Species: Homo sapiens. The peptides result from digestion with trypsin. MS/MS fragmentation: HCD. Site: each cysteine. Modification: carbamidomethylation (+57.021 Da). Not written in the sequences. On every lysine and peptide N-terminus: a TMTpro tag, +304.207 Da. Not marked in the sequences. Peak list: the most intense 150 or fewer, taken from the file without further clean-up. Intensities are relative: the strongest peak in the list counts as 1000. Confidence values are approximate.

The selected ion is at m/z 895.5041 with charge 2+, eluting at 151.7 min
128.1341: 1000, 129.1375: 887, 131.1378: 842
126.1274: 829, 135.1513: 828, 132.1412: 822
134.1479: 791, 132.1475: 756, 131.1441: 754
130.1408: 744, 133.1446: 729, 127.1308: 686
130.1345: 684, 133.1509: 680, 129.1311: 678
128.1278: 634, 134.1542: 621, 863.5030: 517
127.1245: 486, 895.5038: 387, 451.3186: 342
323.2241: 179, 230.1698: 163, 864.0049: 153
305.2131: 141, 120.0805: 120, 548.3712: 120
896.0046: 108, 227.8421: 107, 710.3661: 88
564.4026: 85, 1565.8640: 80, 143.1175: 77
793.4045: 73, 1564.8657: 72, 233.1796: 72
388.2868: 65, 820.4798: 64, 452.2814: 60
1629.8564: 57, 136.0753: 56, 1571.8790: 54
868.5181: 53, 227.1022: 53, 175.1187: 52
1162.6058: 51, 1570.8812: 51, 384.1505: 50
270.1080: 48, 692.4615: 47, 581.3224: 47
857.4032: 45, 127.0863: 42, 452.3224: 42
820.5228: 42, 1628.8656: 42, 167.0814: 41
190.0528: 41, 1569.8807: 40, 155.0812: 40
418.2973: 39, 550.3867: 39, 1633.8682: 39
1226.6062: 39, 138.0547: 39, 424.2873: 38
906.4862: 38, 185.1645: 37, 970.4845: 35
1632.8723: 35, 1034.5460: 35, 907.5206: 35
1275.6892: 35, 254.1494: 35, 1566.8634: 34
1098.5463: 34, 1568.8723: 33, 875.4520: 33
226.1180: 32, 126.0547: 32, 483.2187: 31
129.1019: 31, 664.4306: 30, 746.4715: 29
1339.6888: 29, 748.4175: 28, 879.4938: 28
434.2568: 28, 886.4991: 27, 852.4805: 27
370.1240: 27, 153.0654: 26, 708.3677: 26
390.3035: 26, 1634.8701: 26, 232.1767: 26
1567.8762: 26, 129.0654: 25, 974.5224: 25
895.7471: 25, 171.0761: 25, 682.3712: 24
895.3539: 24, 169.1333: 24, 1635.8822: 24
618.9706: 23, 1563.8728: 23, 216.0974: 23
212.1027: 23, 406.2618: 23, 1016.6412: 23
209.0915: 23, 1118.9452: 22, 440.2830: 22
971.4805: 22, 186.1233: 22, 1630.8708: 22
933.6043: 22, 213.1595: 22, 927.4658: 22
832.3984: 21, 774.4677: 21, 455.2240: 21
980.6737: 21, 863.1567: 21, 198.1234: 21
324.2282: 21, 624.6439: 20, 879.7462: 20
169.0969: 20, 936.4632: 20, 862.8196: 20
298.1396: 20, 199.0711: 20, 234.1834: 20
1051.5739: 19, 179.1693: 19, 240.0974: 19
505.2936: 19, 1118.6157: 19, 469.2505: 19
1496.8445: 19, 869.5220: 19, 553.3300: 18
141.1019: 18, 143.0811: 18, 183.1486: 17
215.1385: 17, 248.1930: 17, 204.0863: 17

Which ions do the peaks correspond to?
451.3186 → y1 +K
564.4026 → y2 +I
692.4615 → y3 +Q
820.5228 → y4 +Q
933.6043 → y5 +I
452.2814 → b1 +F
581.3224 → b2 +E
710.3661 → b3 +E
857.4032 → b4 +M(+15.99)
970.4845 → b5 +I
1098.5463 → b6 +Q
1226.6062 → b7 +Q
1339.6888 → b8 +I
1016.6412 → y6-CH4SO
793.4045 → b4-CH4SO
906.4862 → b5-CH4SO
1034.5460 → b6-CH4SO
1162.6058 → b7-CH4SO
1275.6892 → b8-CH4SO
424.2873 → a1
553.3300 → a2
682.3712 → a3
863.5030 → precursor-CH4SO(2+)
886.4991 → precursor-H2O(2+)
895.5038 → precursor(2+)
120.0805 → imm(F)
305.2131 → intact tag
126.1274 → tag reporter
127.1245 → tag reporter
127.1308 → tag reporter
128.1278 → tag reporter
128.1341 → tag reporter
129.1311 → tag reporter
129.1375 → tag reporter
130.1345 → tag reporter
130.1408 → tag reporter
131.1378 → tag reporter
131.1441 → tag reporter
132.1412 → tag reporter
132.1475 → tag reporter
133.1446 → tag reporter
133.1509 → tag reporter
134.1479 → tag reporter
134.1542 → tag reporter
135.1513 → tag reporter
452.3224 → y1+i
864.0049 → precursor-CH4SO(2+)+i
896.0046 → precursor(2+)+i
971.4805 → b5+i

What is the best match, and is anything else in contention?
{"FEEM(+15.99)IQQIK": "confident"}

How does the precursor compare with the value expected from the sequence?
Expected m/z 895.5043; deviation -0.3 ppm.

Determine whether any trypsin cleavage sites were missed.
No, none.

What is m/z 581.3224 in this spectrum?
Assignment for m/z 581.3224: b2, i.e. the first 2 residues (FE), charge 1+.

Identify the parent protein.
T-complex protein 1 subunit epsilon (CCT5, P48643), residues 285 to 293.